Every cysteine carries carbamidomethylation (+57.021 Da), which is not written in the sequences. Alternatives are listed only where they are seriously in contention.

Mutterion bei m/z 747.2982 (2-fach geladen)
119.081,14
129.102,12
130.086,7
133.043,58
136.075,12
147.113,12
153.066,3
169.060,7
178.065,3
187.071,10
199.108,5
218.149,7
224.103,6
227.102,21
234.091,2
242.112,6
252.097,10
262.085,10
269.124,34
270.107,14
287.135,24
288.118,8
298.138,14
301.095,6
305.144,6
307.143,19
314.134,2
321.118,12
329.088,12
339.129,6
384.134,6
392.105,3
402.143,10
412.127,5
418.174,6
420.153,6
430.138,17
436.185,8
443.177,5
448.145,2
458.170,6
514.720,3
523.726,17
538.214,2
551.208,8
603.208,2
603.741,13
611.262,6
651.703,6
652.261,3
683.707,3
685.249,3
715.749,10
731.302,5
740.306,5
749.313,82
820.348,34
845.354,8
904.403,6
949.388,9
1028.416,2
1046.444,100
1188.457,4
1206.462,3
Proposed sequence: EGTCPEAPTDECK
Conf.: 0.99
Bonds covered: 11 of 12
Ions assigned: 129.102 -> y1-H2O | 130.086 -> y1-NH3 | 133.043 -> immonium C(cam) | 147.113 -> y1 | 169.060 -> b2-H2O | 187.071 -> b2 | 199.108 -> internal-PT | 227.102 -> internal-PE | 234.091 -> internal-TC-CO | 262.085 -> internal-TC | 270.107 -> b3-H2O | 288.118 -> b3 | 298.138 -> internal-PEA | 307.143 -> y2 | 314.134 -> internal-PTD | 418.174 -> y3-H2O | 420.153 -> a4 | 430.138 -> b4-H2O | 436.185 -> y3 | 443.177 -> internal-PTDE | 448.145 -> b4 | 458.170 -> internal-CPEA | 514.720 -> y9-H2O++ | 523.726 -> y9++ | 551.208 -> y4 | 603.208 -> internal-PTDEC | 603.741 -> y10++ | 611.262 -> internal-PEAPTD | 652.261 -> y5 | 731.302 -> y6-H2O | 749.313 -> y6 | 820.348 -> y7 | 949.388 -> y8 | 1046.444 -> y9 | 1188.457 -> y10-H2O | 1206.462 -> y10

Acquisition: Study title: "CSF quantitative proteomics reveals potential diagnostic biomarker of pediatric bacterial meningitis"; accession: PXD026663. The biological material was derived from Homo sapiens. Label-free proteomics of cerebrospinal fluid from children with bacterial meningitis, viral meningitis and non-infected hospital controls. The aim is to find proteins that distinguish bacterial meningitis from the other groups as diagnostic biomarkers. Experimental condition: material: cerebrospinal fluid. The proteins had been digested by trypsin. For these measurements the instrument was Q Exactive. Multiply charged fragments may be listed at their singly charged m/z, since the data were charge-deconvoluted.